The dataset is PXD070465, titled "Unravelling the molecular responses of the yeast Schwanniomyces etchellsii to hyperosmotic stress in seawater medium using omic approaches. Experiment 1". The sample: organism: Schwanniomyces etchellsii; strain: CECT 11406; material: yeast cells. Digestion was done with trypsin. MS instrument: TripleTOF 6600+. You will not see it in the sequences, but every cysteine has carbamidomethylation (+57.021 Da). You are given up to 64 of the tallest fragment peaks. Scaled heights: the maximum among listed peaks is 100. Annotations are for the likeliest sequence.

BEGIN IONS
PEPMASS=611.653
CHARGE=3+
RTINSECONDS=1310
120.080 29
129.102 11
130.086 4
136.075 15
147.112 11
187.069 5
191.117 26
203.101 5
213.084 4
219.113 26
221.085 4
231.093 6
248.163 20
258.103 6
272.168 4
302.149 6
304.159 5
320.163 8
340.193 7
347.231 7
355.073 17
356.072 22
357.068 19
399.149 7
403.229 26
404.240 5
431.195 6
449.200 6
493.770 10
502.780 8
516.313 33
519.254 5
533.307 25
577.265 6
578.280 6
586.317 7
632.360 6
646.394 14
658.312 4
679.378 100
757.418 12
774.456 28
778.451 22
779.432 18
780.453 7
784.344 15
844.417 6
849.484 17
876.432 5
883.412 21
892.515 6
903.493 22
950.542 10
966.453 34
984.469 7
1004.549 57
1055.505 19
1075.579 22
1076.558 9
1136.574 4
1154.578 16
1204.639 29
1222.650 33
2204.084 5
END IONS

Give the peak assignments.
| m/z | ion |
|---|---|
| 304.159 | y2 +ER |
| 403.229 | y3 +V |
| 516.313 | y4 +I |
| 679.378 | y5 +Y |
| 340.193 | y5^2 |
| 778.451 | y6 +V |
| 849.484 | y7 +A |
| 950.542 | y8 +T |
| 213.084 | b2 +(-17.03)-QT |
| 399.149 | b4 +GE |
| 784.344 | b8 |
| 883.412 | b9 +V |
| 984.469 | b10 +T |
| 1055.505 | b11 +A |
| 1154.578 | b12 +V |
| 966.453 | b10-H2O |
| 519.254 | b11-H2O^2 |
| 1136.574 | b12-H2O |
| 136.075 | imm. Y |

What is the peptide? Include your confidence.
(-17.03)-QTGEAGKEVTAVYIVER
Match confidence: very strong
Next best: none
Probably co-isolated: FATEQIWVTK/2 at m/z 611.83, with y1 147.112, b2 219.113, y2 248.163, b3 320.163, y3 347.231, b4 449.200, y4 533.307, b5 577.265, y5 646.394, y6 774.456, y7 903.493, y8 1004.549, y9 1075.579